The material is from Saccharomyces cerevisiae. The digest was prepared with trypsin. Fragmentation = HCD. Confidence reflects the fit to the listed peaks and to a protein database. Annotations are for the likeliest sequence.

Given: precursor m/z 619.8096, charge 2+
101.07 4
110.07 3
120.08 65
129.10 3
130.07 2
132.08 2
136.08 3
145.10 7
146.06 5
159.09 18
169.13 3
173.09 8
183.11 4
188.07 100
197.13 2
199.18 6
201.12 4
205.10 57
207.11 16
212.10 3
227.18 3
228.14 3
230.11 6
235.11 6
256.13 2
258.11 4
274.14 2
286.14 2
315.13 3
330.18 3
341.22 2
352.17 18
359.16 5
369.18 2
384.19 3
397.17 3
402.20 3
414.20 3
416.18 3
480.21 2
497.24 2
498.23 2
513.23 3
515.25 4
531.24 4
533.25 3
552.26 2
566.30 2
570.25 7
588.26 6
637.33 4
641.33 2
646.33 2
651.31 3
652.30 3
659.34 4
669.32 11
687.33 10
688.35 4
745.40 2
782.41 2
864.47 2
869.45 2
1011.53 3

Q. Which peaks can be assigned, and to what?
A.
- Imm-F, 120.08
- y1, 205.10
- Imm-W, 159.09
- y2, 352.17
- int SF-CO, 207.11
- b7-H2O, 669.32
- b7, 687.33
- b2, 173.09
- a2, 145.10
- b6-H2O, 570.25
- int SF, 235.11
- b6, 588.26
- int TQ, 230.11
- int TQE, 359.16
- int QE, 258.11
- a7, 659.34
- b5, 531.24
- int IS-H2O, 183.11
- Imm-Q, 101.07
- int IS, 201.12
- b4-H2O, 384.19
- int TQ-H2O, 212.10
- int QEG, 315.13
- int QEGV, 414.20
- int TQEG, 416.18
- b5-H2O, 513.23
- b4, 402.20
- int EGV, 286.14
- b9-H2O, 869.45
- b3-H2O, 256.13
- b8-H2O, 782.41
- b3, 274.14

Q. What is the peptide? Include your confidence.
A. TATQEGVISFW
Confidence: firm, 99%

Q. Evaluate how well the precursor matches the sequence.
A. The m/z calculates to 619.8062, so the error is +5.4 ppm.

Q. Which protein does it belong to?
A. ADP,ATP carrier protein 2 (PET9, P18239), residues 77 to 87.

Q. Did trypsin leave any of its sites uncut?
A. Zero missed sites.

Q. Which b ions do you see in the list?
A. b2, b3, b4, b5, b6 and b7.